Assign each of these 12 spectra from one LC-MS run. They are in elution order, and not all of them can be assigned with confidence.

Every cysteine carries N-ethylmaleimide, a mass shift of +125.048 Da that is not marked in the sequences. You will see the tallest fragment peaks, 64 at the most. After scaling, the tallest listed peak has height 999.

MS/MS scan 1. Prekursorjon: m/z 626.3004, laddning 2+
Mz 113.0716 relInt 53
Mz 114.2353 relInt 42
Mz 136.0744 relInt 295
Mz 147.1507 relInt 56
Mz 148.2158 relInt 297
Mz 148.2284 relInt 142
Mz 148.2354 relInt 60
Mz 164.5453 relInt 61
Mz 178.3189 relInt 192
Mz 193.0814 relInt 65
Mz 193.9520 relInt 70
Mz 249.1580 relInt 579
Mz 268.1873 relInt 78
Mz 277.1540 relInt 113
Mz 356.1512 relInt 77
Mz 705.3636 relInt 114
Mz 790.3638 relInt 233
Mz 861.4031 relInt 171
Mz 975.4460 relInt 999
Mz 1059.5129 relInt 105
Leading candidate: YINASRPGEASS - high, 90%
Bond coverage: 5 of 11
Observed mass: 1250.586 Da
Order not shown by the fragments: Y1-I2, S5-R6, P7-A10
Assignments: 193.0814 = y2; 790.3638 = y8; 861.4031 = y9; 975.4460 = y10; 277.1540 = b2; 705.3636 = b6; 1059.5129 = b10; 249.1580 = a2; 136.0744 = immonium Y

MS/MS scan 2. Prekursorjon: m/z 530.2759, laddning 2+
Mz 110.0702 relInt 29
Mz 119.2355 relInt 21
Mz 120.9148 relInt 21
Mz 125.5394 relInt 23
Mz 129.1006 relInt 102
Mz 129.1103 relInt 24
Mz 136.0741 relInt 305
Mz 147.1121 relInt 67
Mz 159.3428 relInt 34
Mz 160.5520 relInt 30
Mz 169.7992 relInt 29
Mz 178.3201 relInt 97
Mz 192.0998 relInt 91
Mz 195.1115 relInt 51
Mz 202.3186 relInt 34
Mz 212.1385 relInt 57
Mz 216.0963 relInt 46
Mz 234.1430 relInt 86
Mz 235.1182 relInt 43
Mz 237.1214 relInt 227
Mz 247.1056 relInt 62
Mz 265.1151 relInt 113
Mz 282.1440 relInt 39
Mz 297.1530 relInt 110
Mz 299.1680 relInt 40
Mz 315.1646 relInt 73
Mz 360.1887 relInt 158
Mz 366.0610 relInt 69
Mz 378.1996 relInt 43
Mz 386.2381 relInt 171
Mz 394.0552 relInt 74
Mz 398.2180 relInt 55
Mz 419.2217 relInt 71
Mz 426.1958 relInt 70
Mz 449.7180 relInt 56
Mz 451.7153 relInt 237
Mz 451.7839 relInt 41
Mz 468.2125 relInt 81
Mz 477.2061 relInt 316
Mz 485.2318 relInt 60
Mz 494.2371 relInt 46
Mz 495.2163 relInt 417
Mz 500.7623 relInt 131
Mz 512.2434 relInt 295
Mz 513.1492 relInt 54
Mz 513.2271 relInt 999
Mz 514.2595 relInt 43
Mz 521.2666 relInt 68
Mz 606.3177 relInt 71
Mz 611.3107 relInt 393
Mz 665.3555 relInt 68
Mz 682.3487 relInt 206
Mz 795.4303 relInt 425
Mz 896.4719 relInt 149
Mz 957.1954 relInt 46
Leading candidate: YTLAPHTEK - very high, 99%
Bond coverage: 6 of 8
Observed mass: 1058.537 Da
Order not shown by the fragments: H6-E8
Assignments: 147.1121 = y1; 514.2595 = y4; 611.3107 = y5; 682.3487 = y6; 795.4303 = y7; 398.2180 = y7^2; 896.4719 = y8; 265.1151 = b2; 378.1996 = b3; 129.1006 = y1-18; 297.1530 = y5-18^2; 247.1056 = b2-18; 360.1887 = b3-18; 237.1214 = a2; 521.2666 = parent-18^2; 110.0702 = immonium H; 136.0741 = immonium Y

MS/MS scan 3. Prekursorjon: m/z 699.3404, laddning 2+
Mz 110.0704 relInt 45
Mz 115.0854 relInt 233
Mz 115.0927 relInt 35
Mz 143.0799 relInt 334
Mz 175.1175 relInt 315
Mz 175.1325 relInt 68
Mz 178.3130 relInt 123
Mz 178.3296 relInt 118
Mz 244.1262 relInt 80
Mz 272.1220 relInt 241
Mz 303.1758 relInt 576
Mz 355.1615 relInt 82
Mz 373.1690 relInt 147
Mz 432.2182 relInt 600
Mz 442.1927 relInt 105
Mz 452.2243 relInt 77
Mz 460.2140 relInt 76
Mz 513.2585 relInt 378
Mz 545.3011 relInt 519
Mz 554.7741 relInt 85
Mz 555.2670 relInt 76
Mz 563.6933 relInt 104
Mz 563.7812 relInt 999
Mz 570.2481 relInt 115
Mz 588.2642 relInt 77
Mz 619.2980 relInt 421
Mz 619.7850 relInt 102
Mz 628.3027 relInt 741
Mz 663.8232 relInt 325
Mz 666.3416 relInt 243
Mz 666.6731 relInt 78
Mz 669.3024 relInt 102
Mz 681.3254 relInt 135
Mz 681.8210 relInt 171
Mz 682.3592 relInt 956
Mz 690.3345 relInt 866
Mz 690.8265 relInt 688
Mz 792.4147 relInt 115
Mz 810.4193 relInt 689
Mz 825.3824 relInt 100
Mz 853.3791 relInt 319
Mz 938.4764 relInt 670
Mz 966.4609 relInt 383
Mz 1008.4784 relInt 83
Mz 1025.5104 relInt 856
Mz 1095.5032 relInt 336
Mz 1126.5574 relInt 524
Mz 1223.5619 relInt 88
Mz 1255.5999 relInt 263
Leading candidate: AAETSQQHLEQR - very high, 99%
Bond coverage: 11 of 11
Observed mass: 1396.666 Da
Order not shown by the fragments: none
Assignments: 175.1175 = y1; 303.1758 = y2; 432.2182 = y3; 545.3011 = y4; 682.3592 = y5; 810.4193 = y6; 938.4764 = y7; 1025.5104 = y8; 513.2585 = y8^2; 1126.5574 = y9; 563.7812 = y9^2; 1255.5999 = y10; 628.3027 = y10^2; 663.8232 = y11^2; 143.0799 = b2; 272.1220 = b3; 373.1690 = b4; 588.2642 = b6; 853.3791 = b8; 966.4609 = b9; 1095.5032 = b10; 1223.5619 = b11; 792.4147 = y6-18; 1008.4784 = y8-17; 554.7741 = y9-18^2; 555.2670 = y9-17^2; 619.2980 = y10-18^2; 619.7850 = y10-17^2; 355.1615 = b4-18; 442.1927 = b5-18; 570.2481 = b6-18; 115.0854 = a2; 244.1262 = a3; 825.3824 = a8; 690.3345 = parent-18^2; 690.8265 = parent-17^2; 110.0704 = immonium H

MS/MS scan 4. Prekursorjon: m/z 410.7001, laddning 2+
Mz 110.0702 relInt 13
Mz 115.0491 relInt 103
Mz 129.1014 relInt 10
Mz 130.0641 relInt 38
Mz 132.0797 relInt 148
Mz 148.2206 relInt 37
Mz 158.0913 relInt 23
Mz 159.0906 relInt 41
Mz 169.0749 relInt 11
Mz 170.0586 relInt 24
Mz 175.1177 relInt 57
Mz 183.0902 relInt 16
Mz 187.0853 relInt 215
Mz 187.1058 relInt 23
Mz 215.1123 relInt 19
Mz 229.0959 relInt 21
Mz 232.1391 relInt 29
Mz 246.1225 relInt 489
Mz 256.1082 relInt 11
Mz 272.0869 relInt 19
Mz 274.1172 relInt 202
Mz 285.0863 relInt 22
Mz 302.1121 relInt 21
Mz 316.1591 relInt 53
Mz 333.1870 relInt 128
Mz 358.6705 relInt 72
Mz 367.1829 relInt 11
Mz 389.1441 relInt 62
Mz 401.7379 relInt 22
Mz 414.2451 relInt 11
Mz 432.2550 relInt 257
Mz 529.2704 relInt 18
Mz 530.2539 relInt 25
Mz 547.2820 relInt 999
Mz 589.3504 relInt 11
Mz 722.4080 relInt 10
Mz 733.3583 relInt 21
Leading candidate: SWDVTGR - very high, 99%
Bond coverage: 6 of 6
Observed mass: 819.386 Da
Order not shown by the fragments: none
Assignments: 175.1177 = y1; 232.1391 = y2; 333.1870 = y3; 432.2550 = y4; 547.2820 = y5; 733.3583 = y6; 367.1829 = y6^2; 274.1172 = b2; 389.1441 = b3; 158.0913 = y1-17; 215.1123 = y2-17; 316.1591 = y3-17; 414.2451 = y4-18; 529.2704 = y5-18; 530.2539 = y5-17; 358.6705 = y6-17^2; 256.1082 = b2-18; 246.1225 = a2; 302.1121 = internal WD; 159.0906 = immonium W

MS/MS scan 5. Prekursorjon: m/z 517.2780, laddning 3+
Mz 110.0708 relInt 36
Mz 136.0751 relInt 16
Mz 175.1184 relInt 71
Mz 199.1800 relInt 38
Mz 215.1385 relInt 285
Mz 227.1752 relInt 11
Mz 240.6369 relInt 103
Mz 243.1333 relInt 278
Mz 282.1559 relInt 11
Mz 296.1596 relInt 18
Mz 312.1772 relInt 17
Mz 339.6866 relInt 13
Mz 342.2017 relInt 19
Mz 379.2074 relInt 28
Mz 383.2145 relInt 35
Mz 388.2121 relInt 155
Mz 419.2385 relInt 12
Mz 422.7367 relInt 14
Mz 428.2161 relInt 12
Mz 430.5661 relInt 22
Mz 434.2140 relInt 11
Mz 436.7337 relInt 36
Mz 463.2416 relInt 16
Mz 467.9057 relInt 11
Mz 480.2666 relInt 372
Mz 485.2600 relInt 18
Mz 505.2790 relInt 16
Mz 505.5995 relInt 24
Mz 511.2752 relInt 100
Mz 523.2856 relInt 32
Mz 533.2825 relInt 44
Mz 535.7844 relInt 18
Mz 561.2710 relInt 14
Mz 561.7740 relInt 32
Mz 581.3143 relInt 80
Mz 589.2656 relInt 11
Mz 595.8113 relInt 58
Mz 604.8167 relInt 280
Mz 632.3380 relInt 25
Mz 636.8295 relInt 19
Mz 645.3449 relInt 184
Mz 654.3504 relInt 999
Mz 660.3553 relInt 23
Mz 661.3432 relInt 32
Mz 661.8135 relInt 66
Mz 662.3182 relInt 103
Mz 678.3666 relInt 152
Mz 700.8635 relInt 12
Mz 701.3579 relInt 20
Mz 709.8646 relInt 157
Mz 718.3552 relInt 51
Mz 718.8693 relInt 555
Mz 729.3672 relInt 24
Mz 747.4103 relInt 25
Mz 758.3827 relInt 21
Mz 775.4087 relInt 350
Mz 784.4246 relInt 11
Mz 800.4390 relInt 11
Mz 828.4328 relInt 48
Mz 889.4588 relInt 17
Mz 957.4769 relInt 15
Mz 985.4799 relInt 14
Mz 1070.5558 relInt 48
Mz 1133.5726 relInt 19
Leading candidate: LEVYRNPPTPAHR - very high, 99%
Bond coverage: 12 of 12
Observed mass: 1548.812 Da
Order not shown by the fragments: none
Assignments: 175.1184 = y1; 312.1772 = y2; 383.2145 = y3; 480.2666 = y4; 240.6369 = y4^2; 581.3143 = y5; 678.3666 = y6; 339.6866 = y6^2; 889.4588 = y8; 523.2856 = y9^2; 604.8167 = y10^2; 654.3504 = y11^2; 718.8693 = y12^2; 243.1333 = b2; 342.2017 = b3; 775.4087 = b6; 388.2121 = b6^2; 436.7337 = b7^2; 485.2600 = b8^2; 1070.5558 = b9; 535.7844 = b9^2; 463.2416 = y4-17; 282.1559 = y5-18^2; 660.3553 = y6-18; 661.3432 = y6-17; 595.8113 = y10-18^2; 645.3449 = y11-18^2; 709.8646 = y12-18^2; 758.3827 = b6-17; 428.2161 = b7-17^2; 215.1385 = a2; 747.4103 = a6; 511.2752 = parent-18^3; 296.1596 = internal PPT; 419.2385 = internal VYR; 434.2140 = internal YRN; 533.2825 = internal VYRN; 110.0708 = immonium H; 136.0751 = immonium Y

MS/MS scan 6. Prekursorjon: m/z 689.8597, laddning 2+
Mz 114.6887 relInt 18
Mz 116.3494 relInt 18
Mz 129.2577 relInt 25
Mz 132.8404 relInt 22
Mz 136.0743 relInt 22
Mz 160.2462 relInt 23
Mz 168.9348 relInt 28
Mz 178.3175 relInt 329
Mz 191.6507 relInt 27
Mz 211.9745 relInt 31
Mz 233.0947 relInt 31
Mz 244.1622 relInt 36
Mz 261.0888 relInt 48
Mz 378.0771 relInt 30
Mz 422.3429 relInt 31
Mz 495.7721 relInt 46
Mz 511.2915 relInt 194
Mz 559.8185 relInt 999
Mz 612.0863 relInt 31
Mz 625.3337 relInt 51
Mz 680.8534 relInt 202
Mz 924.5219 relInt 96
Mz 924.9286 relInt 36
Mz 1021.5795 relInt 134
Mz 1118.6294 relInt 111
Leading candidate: EMPPPARPGTTPK - high, 90%
Bond coverage: 5 of 12
Observed mass: 1377.705 Da
Order not shown by the fragments: P5-T11, P12-K13
Assignments: 244.1622 = y2; 924.5219 = y9; 1021.5795 = y10; 511.2915 = y10^2; 1118.6294 = y11; 559.8185 = y11^2; 625.3337 = y12^2; 261.0888 = b2; 233.0947 = a2; 680.8534 = parent-18^2

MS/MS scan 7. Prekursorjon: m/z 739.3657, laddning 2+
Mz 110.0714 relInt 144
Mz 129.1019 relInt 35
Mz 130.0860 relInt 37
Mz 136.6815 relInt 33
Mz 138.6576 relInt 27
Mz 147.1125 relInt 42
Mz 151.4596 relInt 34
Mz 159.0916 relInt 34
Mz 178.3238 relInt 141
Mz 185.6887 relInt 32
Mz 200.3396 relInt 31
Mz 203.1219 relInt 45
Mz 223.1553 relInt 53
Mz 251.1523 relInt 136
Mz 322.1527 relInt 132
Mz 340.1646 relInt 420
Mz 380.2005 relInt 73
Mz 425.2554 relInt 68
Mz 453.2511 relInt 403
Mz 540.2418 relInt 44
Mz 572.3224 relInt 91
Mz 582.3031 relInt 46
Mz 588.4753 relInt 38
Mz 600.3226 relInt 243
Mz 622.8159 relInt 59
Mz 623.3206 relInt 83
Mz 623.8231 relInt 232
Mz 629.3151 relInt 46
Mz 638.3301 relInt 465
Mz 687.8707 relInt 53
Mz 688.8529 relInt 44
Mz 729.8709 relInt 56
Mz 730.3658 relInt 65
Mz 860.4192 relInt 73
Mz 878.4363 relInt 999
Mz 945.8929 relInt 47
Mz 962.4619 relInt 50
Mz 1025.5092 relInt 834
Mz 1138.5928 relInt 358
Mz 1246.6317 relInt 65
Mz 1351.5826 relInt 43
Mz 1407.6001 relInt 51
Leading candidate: TTHLFPSNSATSSK - high, 90%
Bond coverage: 7 of 13
Observed mass: 1476.717 Da
Order not shown by the fragments: P6-S12
Assignments: 147.1125 = y1; 878.4363 = y9; 1025.5092 = y10; 1138.5928 = y11; 638.3301 = y12^2; 688.8529 = y13^2; 340.1646 = b3; 453.2511 = b4; 600.3226 = b5; 622.8159 = b12^2; 130.0860 = y1-17; 860.4192 = y9-18; 629.3151 = y12-18^2; 322.1527 = b3-18; 582.3031 = b5-18; 425.2554 = a4; 730.3658 = parent-18^2; 251.1523 = internal HL; 110.0714 = immonium H; 623.3206 = b12^2+i

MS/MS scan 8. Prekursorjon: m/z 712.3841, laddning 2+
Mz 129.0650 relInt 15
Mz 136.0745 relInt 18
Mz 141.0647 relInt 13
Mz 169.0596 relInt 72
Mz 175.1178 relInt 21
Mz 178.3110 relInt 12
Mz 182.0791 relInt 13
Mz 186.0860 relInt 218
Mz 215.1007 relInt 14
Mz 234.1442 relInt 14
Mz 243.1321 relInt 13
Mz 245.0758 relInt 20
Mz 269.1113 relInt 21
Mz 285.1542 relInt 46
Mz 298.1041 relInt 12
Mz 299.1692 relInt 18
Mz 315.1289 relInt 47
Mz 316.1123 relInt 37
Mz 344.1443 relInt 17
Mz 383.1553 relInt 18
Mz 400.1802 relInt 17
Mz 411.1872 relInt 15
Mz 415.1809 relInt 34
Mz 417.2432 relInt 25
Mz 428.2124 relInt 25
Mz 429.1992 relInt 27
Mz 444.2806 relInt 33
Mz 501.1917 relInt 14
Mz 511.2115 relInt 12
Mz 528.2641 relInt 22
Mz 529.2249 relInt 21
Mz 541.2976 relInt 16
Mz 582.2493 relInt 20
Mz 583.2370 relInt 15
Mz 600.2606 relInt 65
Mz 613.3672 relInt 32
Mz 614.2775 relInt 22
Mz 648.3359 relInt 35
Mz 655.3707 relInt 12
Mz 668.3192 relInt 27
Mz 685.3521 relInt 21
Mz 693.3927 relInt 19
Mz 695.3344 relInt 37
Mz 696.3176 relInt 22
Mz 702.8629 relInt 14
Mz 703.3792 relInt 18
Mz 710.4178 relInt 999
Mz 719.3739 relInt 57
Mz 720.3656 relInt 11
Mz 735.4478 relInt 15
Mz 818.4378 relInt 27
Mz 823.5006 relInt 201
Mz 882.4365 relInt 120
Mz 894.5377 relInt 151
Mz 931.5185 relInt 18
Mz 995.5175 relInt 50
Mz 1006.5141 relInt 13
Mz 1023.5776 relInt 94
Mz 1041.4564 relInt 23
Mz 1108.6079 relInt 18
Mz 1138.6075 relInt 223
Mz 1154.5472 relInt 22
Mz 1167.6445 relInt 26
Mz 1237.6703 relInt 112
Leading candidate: GQVDEALPPVIER picked at isotope +1 - very high, 99%
Bond coverage: 9 of 12
Observed mass: 1422.754 Da (M+1 peak)
Order not shown by the fragments: G1-Q2, P9-V10, I11-E12
Assignments: 175.1178 = y1; 417.2432 = y3; 613.3672 = y5; 710.4178 = y6; 823.5006 = y7; 894.5377 = y8; 1023.5776 = y9; 1138.6075 = y10; 1237.6703 = y11; 186.0860 = b2; 285.1542 = b3; 400.1802 = b4; 529.2249 = b5; 600.2606 = b6; 1006.5141 = b10; 693.3927 = y6-17; 169.0596 = b2-17; 383.1553 = b4-17; 511.2115 = b5-18; 582.2493 = b6-18; 583.2370 = b6-17; 695.3344 = b7-18; 696.3176 = b7-17; 215.1007 = internal VD; 243.1321 = internal IE; 245.0758 = internal DE; 298.1041 = internal DEA-18; 316.1123 = internal DEA; 344.1443 = internal VDE; 415.1809 = internal VDEA; 429.1992 = internal DEAL

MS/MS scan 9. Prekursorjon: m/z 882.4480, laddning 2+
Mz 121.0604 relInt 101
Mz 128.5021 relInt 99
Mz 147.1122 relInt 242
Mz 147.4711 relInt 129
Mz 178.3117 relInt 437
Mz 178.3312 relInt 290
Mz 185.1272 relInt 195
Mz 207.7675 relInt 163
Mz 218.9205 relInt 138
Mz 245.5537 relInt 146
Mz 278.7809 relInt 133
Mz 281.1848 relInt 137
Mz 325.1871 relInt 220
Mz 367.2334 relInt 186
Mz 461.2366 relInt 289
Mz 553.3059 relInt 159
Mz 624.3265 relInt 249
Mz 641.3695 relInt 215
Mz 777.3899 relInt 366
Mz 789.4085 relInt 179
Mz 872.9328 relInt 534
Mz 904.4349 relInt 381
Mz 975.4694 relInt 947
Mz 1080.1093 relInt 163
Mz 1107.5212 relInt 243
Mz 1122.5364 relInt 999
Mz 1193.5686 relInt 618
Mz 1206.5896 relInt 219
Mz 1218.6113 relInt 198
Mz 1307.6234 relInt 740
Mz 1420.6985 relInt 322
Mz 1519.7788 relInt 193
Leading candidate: LAASLNAFADQTVQDAK picked at isotope +1 - very high, 99%
Bond coverage: 10 of 16
Observed mass: 1762.881 Da (M+1 peak)
Order not shown by the fragments: L1-A2, A3-S4, Q11-V13, Q14-A16
Assignments: 147.1122 = y1; 461.2366 = y4; 789.4085 = y7; 904.4349 = y8; 975.4694 = y9; 1122.5364 = y10; 1193.5686 = y11; 1307.6234 = y12; 1420.6985 = y13; 185.1272 = b2; 325.1871 = b4-18; 624.3265 = b7-17; 872.9328 = parent-18^2

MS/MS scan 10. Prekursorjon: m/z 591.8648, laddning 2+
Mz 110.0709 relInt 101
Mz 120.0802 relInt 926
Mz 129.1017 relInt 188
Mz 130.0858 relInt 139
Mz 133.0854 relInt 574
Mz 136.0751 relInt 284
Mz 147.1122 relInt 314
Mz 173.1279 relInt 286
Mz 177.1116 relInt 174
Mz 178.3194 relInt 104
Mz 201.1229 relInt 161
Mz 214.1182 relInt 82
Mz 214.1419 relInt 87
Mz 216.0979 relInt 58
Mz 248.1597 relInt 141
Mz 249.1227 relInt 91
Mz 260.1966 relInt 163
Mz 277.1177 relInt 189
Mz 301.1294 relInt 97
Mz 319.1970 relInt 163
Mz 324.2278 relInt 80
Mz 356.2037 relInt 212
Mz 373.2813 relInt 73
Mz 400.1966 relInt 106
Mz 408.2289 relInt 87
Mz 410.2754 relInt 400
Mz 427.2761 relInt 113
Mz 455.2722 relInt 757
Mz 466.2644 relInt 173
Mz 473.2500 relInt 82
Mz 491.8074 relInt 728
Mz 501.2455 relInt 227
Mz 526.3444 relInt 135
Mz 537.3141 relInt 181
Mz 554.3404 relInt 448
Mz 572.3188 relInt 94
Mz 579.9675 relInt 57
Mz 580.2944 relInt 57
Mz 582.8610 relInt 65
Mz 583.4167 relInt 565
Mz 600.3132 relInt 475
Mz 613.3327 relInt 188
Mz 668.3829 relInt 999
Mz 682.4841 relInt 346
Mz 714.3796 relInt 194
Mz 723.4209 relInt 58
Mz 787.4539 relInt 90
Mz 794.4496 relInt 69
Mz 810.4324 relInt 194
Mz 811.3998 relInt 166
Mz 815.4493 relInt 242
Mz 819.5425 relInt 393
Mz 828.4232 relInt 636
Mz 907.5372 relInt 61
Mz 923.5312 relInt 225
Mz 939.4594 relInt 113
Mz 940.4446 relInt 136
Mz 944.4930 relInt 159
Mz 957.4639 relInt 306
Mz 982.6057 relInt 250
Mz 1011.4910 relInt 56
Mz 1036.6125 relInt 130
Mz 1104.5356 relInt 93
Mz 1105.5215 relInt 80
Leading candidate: SLYHVPLLLK - very high, 99%
Bond coverage: 7 of 9
Observed mass: 1181.715 Da
Order not shown by the fragments: S1-L2, P6-L7
Assignments: 147.1122 = y1; 260.1966 = y2; 373.2813 = y3; 583.4167 = y5; 682.4841 = y6; 819.5425 = y7; 410.2754 = y7^2; 982.6057 = y8; 491.8074 = y8^2; 201.1229 = b2; 501.2455 = b4; 600.3132 = b5; 923.5312 = b8; 1036.6125 = b9; 129.1017 = y1-18; 130.0858 = y1-17; 173.1279 = a2; 473.2500 = a4; 572.3188 = a5; 582.8610 = parent-18^2; 324.2278 = internal PLL; 400.1966 = internal YHV; 110.0709 = immonium H; 136.0751 = immonium Y

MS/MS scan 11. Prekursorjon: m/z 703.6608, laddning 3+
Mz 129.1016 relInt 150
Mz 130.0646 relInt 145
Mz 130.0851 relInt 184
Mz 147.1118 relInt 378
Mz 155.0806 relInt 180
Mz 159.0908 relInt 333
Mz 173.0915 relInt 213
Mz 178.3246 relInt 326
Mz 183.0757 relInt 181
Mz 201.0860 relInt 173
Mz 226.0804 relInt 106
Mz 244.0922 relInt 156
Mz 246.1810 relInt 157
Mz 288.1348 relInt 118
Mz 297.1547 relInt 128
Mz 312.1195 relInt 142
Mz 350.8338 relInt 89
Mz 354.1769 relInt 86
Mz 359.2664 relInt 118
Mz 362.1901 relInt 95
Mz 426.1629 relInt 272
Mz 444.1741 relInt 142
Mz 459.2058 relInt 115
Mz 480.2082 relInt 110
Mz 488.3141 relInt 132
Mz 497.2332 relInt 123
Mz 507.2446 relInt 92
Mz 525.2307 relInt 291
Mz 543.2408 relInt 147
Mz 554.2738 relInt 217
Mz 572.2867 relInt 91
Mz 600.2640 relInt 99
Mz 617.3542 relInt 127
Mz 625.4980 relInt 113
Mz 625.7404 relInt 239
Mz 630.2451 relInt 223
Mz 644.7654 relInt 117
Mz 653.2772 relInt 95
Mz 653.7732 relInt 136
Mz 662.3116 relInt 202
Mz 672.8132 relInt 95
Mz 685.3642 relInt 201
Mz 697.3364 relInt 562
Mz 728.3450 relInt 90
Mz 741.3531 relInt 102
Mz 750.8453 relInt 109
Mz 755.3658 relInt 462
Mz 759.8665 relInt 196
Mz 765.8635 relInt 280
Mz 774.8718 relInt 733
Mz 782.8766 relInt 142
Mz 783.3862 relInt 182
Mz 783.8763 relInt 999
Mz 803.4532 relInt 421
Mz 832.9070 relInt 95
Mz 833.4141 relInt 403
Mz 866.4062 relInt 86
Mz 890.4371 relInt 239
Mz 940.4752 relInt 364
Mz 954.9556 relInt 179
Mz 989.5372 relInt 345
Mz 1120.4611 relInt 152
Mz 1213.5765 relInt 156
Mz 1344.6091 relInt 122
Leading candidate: EAENVGPAQAEWVSEELVK with an aluminium ion in place of three protons (+23.958 Da); the site is not settled - high, 90%
Observed mass: 2107.961 Da
Assignments: 147.1118 = y1; 246.1810 = y2; 359.2664 = y3; 488.3141 = y4; 617.3542 = y5; 803.4532 = y7; 989.5372 = y8; 1213.5765 = y10; 755.3658 = y13^2; 783.8763 = y14^2; 833.4141 = y15^2; 890.4371 = y16^2; 954.9556 = y17^2; 201.0860 = b2; 444.1741 = b4; 543.2408 = b5; 600.2640 = b6; 1120.4611 = b11; 129.1016 = y1-18; 130.0851 = y1-17; 662.3116 = y11-18^2; 774.8718 = y14-18^2; 183.0757 = b2-18; 312.1195 = b3-18; 426.1629 = b4-18; 525.2307 = b5-18; 173.0915 = a2; 155.0806 = internal GP; 244.0922 = internal EN; 297.1547 = internal PAQ; 354.1769 = internal GPAQ; 159.0908 = immonium W

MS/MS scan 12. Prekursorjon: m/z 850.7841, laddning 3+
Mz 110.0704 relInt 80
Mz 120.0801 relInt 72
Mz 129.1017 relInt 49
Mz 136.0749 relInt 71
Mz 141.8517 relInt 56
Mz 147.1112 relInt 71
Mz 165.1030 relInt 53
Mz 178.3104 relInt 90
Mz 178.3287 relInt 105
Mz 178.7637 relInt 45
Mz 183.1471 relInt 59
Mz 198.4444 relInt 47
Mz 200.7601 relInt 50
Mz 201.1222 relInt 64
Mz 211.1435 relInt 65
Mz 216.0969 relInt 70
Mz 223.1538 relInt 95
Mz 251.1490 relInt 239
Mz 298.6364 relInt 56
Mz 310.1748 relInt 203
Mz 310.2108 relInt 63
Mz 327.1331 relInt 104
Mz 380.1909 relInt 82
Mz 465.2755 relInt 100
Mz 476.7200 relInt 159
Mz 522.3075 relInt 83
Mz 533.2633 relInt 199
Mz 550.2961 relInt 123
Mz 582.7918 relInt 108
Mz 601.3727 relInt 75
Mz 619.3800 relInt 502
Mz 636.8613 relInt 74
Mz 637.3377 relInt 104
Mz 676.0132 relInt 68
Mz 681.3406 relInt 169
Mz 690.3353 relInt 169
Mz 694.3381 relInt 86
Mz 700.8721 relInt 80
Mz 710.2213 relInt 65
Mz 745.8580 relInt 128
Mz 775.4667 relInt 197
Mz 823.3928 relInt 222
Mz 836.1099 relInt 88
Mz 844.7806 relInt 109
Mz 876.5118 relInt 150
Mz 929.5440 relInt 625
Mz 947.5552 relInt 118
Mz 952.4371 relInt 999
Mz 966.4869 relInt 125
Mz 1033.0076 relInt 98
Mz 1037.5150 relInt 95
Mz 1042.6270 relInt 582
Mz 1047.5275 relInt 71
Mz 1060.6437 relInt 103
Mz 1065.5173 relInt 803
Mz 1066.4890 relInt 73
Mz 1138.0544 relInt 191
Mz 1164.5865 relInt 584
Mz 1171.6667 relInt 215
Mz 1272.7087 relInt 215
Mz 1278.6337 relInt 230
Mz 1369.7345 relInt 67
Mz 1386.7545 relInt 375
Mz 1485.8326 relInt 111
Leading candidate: HLEGLSGEEIVNTE(-h2o)LATGVPIVYK - low, 60%; HLEGLSGEEIVNT(-h2o)ELATGVPIVYK - very low, 20%
The doubt is over which residue is modified.
Observed mass: 2549.330 Da
Assignments for the leading candidate: 147.1112 = y1; 310.1748 = y2; 619.3800 = y5; 775.4667 = y7; 876.5118 = y8; 947.5552 = y9; 1060.6437 = y10; 1171.6667 = y11; 1272.7087 = y12; 636.8613 = y12^2; 1386.7545 = y13; 1485.8326 = y14; 251.1490 = b2; 380.1909 = b3; 550.2961 = b5; 823.3928 = b8; 952.4371 = b9; 476.7200 = b9^2; 1065.5173 = b10; 533.2633 = b10^2; 1164.5865 = b11; 582.7918 = b11^2; 1278.6337 = b12; 690.3353 = b13^2; 745.8580 = b14^2; 966.4869 = b19^2; 129.1017 = y1-18; 929.5440 = y9-18; 465.2755 = y9-18^2; 1042.6270 = y10-18; 522.3075 = y10-17^2; 1369.7345 = y13-17; 681.3406 = b13-18^2; 223.1538 = a2; 1037.5150 = a10; 844.7806 = parent-18^3; 183.1471 = internal PI-28; 201.1222 = internal LS; 211.1435 = internal PI; 216.0969 = internal NT; 310.2108 = internal VPI; 110.0704 = immonium H; 136.0749 = immonium Y

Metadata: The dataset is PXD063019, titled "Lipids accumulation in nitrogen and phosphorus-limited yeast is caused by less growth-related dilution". The study covers Yarrowia lipolytica and Rhodotorula toruloides. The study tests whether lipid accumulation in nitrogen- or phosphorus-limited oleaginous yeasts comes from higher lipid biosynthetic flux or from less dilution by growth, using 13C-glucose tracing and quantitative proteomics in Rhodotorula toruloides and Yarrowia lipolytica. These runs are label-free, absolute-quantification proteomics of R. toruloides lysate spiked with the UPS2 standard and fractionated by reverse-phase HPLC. Conditions of this sample: strain: IFO0880; material: cells; method: label-free data-dependent acquisition, Orbitrap Fusion Lumos. Proteins were proteolysed with trypsin. Precursors were fragmented using HCD.